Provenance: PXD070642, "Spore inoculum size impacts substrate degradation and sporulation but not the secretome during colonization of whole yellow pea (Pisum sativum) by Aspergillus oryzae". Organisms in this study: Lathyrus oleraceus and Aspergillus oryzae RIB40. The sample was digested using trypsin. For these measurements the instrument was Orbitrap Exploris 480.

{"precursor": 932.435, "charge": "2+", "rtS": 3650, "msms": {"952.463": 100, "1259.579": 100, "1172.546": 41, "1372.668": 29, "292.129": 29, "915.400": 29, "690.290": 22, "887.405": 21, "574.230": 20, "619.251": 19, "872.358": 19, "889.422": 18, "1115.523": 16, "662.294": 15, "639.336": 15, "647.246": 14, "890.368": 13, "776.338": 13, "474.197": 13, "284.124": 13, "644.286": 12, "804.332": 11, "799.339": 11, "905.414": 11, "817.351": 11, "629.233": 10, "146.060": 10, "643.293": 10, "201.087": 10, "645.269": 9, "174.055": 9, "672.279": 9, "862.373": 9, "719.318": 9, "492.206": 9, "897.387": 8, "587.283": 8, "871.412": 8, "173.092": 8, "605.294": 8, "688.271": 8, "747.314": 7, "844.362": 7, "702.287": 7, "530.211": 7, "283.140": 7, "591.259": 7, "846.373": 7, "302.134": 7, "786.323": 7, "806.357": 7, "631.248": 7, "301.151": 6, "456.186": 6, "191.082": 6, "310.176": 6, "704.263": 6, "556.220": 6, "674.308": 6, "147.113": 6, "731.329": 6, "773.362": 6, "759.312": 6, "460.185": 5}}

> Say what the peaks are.
952.463 -> y8 | 1259.579 -> y11 | 1172.546 -> y10 | 1372.668 -> y12 | 292.129 -> internal TW[+3.9949] | 1115.523 -> y9 | 639.336 -> y5 | 474.197 -> b4-H2O | 284.124 -> b3-H2O | 643.293 -> internal PTDSEL | 201.087 -> b2 | 492.206 -> b4 | 587.283 -> b5-H2O | 173.092 -> a2 | 605.294 -> b5 | 530.211 -> internal PTDSE | 302.134 -> b3 | 310.176 -> y2 | 674.308 -> b6-H2O | 147.113 -> y1 | 731.329 -> b7-H2O | 773.362 -> y13-NH3²⁺

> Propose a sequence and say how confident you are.
EATW[+3.9949]LSGYPTDSELYK, 0.90

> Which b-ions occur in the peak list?
b2, b3, b4 and b5.

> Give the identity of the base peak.
m/z 952.463 is identified as y8, representing the last 8 residues (PTDSELYK), charge 1+.

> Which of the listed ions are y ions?
y1, y2, y5, y8, y9, y10, y11 and y12.